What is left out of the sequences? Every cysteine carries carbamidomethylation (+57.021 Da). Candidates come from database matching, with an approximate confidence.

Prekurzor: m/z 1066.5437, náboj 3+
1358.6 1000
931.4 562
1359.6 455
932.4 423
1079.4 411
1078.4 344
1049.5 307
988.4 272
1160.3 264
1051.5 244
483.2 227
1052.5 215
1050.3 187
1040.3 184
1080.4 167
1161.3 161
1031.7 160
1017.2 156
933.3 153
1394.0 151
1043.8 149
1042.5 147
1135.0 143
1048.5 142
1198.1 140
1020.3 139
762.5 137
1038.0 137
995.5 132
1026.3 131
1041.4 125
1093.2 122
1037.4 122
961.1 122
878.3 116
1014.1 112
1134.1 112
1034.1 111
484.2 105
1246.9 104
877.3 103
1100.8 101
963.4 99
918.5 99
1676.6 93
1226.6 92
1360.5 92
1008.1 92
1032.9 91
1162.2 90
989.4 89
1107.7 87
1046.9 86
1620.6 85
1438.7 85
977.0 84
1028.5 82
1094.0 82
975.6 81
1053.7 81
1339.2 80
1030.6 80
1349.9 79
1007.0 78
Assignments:
* 1358.6 = y24++
* 931.4 = y8
* 932.4 = y8 isotope
* 1078.4 = y9
* 1051.5 = b21-H2O++
* 483.2 = b6
* 1394.0 = y25++
* 1134.1 = b22++
* 877.3 = b10
* 1349.9 = y24-NH3++
Leading candidate: AAVVAAPPAEPSEEEINPFSIFPSPLENFK (weak, 60%); or none of these (weak, 40%)

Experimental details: Cleavage enzyme: trypsin. The experiment used CID for fragmentation. The fragment scans are low resolution (about ±0.5 m/z).